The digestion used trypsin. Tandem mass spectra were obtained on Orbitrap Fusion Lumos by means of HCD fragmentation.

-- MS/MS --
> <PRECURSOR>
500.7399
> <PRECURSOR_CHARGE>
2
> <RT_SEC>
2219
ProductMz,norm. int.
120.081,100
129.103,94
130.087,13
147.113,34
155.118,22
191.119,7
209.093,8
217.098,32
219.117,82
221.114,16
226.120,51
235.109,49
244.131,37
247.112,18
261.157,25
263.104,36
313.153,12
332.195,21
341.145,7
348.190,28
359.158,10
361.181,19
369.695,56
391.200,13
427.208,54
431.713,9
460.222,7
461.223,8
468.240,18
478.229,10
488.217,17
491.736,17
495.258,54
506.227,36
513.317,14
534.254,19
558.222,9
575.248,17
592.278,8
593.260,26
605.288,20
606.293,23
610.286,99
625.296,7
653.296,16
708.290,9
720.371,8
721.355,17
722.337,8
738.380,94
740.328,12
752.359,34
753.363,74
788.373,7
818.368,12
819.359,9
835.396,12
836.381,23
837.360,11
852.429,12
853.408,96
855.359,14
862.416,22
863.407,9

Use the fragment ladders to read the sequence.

The precursor ion at m/z 500.7399 carries charge 2+, so its neutral mass is 999.465 Da.

For the y series, read from the C-terminus and start from water plus a proton (19.018):
y1 147.113: +128.095 = K
y2 261.157: +114.044 = N
y3 348.190: +87.033 = S
y4 495.258: +147.068 = F
y5 610.286: +115.028 = D
y6 738.380: +128.094 = K
y7 853.408: +115.028 = D
The whole peptide (MH+) lies 147.06 above the last y ion, matching F

b series | from N-terminus | start H+ (1.007):
b2 263.104: +262.097 = possibly D + F, or M + M
b3 391.200: +128.096 = K
b4 506.227: +115.027 = D
b5 653.296: +147.069 = F
b6 740.328: +87.032 = S
From the last b ion to the whole peptide (MH+, less water): 242.13 = possibly E + L/I, or K + N

Calculated mass 999.466 Da; matched peptide FDKDFSNK.

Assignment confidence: 99%
Peaks accounted for:
120.081 → imm F
129.103 → y1-H2O
130.087 → y1-NH3
147.113 → y1
235.109 → a2
244.131 → y2-NH3
261.157 → y2
263.104 → b2
348.190 → y3
359.158 → int(DKD)
361.181 → y6-NH3++
369.695 → y6++
391.200 → b3
427.208 → y7++
478.229 → y4-NH3
488.217 → b4-H2O
491.736 → parent-H2O++
495.258 → y4
506.227 → b4
592.278 → y5-H2O
593.260 → y5-NH3
610.286 → y5
653.296 → b5
720.371 → y6-H2O
721.355 → y6-NH3
738.380 → y6
740.328 → b6
835.396 → y7-H2O
836.381 → y7-NH3
853.408 → y7
Further peaks fit a co-eluting peptide: M[Oxidation]VFASDGQK, 2+, precursor 499.73. Ions: b2 247.112, y3 332.195, y5 534.254, y6 605.288, y7 752.359